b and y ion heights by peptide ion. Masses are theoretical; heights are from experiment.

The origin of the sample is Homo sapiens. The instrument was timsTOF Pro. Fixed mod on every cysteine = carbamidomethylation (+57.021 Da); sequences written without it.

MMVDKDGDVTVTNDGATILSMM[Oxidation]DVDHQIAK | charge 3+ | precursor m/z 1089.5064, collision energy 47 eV
m_z:263.088 int:66 annotation:b2
m_z:331.234 int:76 annotation:y3
m_z:459.293 int:78 annotation:y4
m_z:605.279 int:89 annotation:b5
m_z:702.336 int:54 annotation:y12++
m_z:720.305 int:28 annotation:b6
m_z:810.447 int:61 annotation:y7
m_z:873.432 int:49 annotation:y16++
m_z:892.354 int:33 annotation:b8
m_z:925.474 int:66 annotation:y8
m_z:930.945 int:62 annotation:y17++
m_z:932.427 int:58 annotation:b18++
m_z:988.969 int:52 annotation:b19++
m_z:991.422 int:62 annotation:b9
m_z:1038.490 int:100 annotation:y19++
m_z:1072.509 int:49 annotation:y9
m_z:1092.470 int:49 annotation:b10
m_z:1191.538 int:8 annotation:b11
m_z:1203.550 int:65 annotation:y10
m_z:1292.586 int:43 annotation:b12
m_z:1336.084 int:51 annotation:b25++
m_z:1403.666 int:7 annotation:y12
m_z:1516.750 int:58 annotation:y13
m_z:1560.703 int:66 annotation:b29++

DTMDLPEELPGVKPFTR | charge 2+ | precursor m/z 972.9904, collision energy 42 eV
m_z:463.149 int:33 annotation:b4
m_z:520.288 int:71 annotation:y4
m_z:648.383 int:50 annotation:y5
m_z:747.451 int:15 annotation:y6
m_z:901.525 int:100 annotation:y8
m_z:1014.609 int:61 annotation:y9
m_z:1044.455 int:22 annotation:b9
m_z:1369.747 int:32 annotation:y12

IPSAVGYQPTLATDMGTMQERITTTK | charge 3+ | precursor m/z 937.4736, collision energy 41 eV
m_z:349.208 int:34 annotation:y3
m_z:369.213 int:42 annotation:b4
m_z:450.256 int:66 annotation:y4
m_z:468.282 int:24 annotation:b5
m_z:525.303 int:32 annotation:b6
m_z:563.340 int:100 annotation:y5
m_z:633.330 int:26 annotation:y11++
m_z:688.366 int:32 annotation:b7
m_z:698.850 int:67 annotation:y12++
m_z:816.425 int:73 annotation:b8
m_z:949.472 int:28 annotation:y17++
m_z:976.542 int:14 annotation:y8
m_z:1014.525 int:32 annotation:b10
m_z:1127.609 int:16 annotation:b11
m_z:1198.647 int:16 annotation:b12
m_z:1299.694 int:26 annotation:b13
m_z:1414.721 int:37 annotation:b14